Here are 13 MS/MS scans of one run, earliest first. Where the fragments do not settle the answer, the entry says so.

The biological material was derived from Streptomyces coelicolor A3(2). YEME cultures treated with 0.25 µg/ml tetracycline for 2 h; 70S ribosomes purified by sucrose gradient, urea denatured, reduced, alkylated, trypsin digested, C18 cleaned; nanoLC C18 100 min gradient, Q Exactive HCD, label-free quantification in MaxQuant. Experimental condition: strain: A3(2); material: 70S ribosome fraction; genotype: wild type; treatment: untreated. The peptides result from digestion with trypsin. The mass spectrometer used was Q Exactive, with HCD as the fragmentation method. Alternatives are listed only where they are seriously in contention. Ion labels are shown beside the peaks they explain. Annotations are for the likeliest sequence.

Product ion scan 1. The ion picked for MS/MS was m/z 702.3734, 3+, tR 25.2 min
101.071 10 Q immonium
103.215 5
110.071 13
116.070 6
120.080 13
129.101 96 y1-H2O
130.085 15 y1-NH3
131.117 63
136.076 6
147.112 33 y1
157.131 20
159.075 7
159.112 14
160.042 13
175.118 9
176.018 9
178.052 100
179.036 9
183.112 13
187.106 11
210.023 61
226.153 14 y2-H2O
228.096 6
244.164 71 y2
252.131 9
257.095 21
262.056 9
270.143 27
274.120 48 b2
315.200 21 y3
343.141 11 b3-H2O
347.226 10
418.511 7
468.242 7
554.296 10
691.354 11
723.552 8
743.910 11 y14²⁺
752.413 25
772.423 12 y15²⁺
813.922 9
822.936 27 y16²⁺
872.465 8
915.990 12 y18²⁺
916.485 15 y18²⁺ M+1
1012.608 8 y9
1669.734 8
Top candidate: LC[+57.0215]SVTGSTSAQNVKDKLAPK isolated at M+1
Est. probability: 90%
Backbone bonds with an ion: 8 of 19; Protein match: Glutamate binding protein (gluB, O50494)

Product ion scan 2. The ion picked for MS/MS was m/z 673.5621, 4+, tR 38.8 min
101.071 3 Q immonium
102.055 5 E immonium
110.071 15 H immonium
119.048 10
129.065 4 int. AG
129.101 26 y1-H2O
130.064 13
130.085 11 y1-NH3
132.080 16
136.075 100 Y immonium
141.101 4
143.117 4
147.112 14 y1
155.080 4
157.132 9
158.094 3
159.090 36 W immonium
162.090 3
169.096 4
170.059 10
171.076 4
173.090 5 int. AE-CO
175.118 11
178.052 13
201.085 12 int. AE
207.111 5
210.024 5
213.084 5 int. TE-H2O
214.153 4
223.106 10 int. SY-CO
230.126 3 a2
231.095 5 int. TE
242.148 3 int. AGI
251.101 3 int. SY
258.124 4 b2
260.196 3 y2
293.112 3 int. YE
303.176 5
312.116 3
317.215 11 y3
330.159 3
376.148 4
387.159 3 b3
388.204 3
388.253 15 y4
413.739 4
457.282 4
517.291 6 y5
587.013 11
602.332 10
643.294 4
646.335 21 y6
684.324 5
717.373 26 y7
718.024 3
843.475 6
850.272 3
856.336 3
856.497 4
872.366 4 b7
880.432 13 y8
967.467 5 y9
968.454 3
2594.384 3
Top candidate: WAEQHGYKTEVYETSYAEEAGIK isolated at M+2
Est. probability: 99%
Backbone bonds with an ion: 12 of 22; Protein match: Peptide chain release factor 2 (prfB, Q53915)

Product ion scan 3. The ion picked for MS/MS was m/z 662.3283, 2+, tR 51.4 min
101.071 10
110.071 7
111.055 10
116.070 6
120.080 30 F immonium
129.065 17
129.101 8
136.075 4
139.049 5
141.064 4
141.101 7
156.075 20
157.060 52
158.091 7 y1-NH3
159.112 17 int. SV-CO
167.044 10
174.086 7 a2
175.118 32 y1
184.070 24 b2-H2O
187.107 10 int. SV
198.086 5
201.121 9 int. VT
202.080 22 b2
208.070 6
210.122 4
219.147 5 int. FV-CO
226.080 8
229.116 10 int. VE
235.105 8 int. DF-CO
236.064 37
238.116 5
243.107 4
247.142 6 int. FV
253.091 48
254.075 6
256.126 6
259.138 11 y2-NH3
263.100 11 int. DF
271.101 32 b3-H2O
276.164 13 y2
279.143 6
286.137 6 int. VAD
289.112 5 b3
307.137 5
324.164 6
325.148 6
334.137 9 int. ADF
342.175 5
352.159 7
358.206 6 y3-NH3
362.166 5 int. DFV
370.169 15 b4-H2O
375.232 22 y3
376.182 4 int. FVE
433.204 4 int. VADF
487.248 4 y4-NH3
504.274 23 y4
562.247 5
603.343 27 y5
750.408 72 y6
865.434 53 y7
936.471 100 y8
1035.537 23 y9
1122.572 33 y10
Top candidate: [+57.0215]-GSSVADFVEVTR
Est. probability: 70%

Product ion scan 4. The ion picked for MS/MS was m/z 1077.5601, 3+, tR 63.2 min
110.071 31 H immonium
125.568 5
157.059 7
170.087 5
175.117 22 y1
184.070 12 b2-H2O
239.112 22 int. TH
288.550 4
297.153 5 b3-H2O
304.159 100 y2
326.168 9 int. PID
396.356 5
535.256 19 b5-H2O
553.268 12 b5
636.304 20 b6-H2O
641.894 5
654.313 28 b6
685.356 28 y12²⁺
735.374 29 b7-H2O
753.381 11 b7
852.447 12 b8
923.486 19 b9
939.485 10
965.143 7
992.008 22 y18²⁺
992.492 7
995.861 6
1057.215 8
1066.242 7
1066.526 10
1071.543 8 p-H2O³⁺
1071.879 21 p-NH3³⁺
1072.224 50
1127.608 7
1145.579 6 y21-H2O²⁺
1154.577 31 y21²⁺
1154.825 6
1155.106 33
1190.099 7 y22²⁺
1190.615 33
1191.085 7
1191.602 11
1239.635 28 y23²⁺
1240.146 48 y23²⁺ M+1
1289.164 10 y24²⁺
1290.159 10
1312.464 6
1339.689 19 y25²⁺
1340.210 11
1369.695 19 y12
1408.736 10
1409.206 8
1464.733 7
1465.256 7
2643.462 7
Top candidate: [+57.0215]-GSLTHTVVAPIDIAKGEDGVLNVTRPNDER
Est. probability: 40%

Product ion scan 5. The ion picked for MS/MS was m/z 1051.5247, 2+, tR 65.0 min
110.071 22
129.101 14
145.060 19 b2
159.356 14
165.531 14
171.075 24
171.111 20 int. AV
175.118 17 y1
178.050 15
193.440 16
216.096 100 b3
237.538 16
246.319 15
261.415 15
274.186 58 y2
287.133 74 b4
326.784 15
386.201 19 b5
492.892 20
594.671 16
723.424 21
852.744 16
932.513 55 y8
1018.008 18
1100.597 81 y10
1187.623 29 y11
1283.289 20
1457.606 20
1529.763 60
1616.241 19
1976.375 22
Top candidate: SGAAVGEPTGSSPAPTAFLEVR isolated at M+1
Est. probability: 90%
Backbone bonds with an ion: 9 of 21; Protein match: Oligopeptide ABC transporter ATP-binding protein (SCO5479, O86574)

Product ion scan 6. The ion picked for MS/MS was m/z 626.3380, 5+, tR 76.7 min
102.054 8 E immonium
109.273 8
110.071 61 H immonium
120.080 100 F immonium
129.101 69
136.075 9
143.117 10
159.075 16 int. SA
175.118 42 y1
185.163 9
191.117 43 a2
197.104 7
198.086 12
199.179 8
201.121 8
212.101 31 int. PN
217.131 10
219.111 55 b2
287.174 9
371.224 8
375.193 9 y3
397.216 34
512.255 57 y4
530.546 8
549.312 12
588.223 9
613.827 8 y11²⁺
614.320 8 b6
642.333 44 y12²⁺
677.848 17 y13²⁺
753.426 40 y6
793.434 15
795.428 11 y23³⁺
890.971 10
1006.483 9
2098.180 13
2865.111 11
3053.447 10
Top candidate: FALPNAEILIHQPSAGLAGSASDIKIHAER isolated at M+1
Est. probability: 90%
Backbone bonds with an ion: 10 of 29; Protein match: ATP-dependent Clp protease proteolytic subunit 1 (clpP1, Q9F315)

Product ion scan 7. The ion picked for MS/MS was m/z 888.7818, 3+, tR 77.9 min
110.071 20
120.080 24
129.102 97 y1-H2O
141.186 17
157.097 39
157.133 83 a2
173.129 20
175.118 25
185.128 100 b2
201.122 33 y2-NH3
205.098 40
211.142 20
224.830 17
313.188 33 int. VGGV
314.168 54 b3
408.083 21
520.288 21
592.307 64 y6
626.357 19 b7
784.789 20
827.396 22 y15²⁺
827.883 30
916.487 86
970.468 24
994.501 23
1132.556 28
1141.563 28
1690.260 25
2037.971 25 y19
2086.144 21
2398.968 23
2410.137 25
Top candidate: ALEVGGVVIGDIPSYRADQMPYGGAK isolated at M+1
Est. probability: 50%
Alternative assignments: ALEVGGVVIGDIPSYRADQ[+0.9840]MPYGGAK (10%)

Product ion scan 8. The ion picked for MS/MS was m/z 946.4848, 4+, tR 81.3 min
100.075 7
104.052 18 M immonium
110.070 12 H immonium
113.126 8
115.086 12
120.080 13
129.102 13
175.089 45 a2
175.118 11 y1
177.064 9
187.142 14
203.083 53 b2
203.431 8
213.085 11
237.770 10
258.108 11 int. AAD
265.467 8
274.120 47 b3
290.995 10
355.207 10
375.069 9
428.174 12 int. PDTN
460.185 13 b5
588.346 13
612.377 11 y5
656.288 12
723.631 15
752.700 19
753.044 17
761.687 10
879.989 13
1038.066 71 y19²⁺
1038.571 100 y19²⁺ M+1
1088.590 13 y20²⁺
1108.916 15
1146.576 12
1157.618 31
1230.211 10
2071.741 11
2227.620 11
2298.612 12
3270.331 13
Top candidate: MAAADPDTNILAADVHTPGQGNLLGLAERQELPNIR isolated at M+1
Est. probability: 60%

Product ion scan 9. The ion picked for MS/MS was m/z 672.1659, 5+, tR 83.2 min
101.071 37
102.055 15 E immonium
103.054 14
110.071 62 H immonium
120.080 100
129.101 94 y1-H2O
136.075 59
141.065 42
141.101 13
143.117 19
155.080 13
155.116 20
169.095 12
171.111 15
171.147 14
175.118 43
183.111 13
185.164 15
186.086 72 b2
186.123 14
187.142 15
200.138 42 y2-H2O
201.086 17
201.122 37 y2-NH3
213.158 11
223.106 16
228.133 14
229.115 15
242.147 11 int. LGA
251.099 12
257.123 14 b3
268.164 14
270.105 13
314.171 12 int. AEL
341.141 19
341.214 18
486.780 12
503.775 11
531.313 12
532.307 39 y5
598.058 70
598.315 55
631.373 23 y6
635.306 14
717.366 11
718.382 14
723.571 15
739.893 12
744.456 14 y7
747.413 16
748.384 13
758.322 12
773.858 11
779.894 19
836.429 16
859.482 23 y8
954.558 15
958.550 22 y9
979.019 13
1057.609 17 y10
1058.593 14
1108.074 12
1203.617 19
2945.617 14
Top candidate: ANAELGALTGVPHDRIVIAEDGVVVDLVEGKAK isolated at M+1
Est. probability: 90%
Backbone bonds with an ion: 8 of 32; Protein match: Ribonuclease J (rnj, O86842)

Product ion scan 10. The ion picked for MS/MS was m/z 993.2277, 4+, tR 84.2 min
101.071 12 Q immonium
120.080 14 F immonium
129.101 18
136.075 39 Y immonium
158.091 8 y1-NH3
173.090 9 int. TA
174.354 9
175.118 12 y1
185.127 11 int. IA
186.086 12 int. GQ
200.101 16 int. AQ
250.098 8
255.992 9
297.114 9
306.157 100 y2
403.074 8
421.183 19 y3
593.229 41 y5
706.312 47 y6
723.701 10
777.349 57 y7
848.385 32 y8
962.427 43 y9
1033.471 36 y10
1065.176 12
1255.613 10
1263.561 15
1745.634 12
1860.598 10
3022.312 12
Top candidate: KVVEGQVTDDVDYLTADEEDRFVIAQANAALGDDMR isolated at M+1
Est. probability: 85%
Backbone bonds with an ion: 9 of 35; Protein match: DNA-directed RNA polymerase subunit beta (rpoB, Q9L0L0)

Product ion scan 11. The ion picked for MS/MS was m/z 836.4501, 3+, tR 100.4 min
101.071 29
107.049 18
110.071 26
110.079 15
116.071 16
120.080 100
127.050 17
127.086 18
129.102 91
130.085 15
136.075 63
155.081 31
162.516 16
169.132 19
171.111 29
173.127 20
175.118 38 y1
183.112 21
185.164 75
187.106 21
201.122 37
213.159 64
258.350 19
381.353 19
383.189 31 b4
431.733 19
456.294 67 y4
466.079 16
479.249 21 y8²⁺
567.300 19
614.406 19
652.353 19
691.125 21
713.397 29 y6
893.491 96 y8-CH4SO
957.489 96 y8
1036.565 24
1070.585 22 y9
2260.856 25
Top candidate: DGLPEGVPSVTLATVLPM[+15.9949]AWPALR isolated at M+1
Est. probability: 85%
Backbone bonds with an ion: 6 of 23; Protein match: DUF5926 domain-containing protein (SCO3974, Q93J33)

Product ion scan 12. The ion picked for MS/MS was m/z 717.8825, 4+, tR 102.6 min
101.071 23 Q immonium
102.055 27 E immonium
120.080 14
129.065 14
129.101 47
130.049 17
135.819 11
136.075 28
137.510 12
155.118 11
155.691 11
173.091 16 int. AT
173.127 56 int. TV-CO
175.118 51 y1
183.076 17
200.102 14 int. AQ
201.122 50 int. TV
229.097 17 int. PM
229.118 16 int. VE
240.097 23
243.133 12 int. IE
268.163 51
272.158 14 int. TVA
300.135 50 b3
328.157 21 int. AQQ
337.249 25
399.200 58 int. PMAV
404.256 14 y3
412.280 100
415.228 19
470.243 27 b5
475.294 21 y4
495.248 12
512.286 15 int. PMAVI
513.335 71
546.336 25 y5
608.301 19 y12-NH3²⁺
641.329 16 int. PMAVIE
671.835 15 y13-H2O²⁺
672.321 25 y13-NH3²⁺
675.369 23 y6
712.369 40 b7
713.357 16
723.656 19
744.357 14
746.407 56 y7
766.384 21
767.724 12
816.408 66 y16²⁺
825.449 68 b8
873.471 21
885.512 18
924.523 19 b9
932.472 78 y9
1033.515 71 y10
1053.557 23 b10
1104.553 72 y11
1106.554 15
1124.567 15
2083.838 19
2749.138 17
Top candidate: APMAVIELVEALTVAQQATGEAEAATKR
Est. probability: 98%
Backbone bonds with an ion: 16 of 27; Protein match: Large ribosomal subunit protein bL17 (rplQ, O86775)

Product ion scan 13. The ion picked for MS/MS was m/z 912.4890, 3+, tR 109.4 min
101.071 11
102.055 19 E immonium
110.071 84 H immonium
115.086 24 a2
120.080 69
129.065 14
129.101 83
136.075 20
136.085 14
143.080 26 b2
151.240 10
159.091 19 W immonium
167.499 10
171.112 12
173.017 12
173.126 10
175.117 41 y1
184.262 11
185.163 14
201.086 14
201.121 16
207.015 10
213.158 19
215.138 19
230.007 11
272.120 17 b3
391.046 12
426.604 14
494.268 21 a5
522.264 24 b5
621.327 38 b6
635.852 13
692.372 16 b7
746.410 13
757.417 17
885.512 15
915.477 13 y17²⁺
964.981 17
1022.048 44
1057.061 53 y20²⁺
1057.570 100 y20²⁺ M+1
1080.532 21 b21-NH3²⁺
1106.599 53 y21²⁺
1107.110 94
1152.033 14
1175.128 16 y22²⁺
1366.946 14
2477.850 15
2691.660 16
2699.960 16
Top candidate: AAELHVALVAADREVWSGEATLVVAR isolated at M+2
Est. probability: 90%
Backbone bonds with an ion: 8 of 25; Protein match: ATP synthase epsilon chain (atpC, P0A2Z6)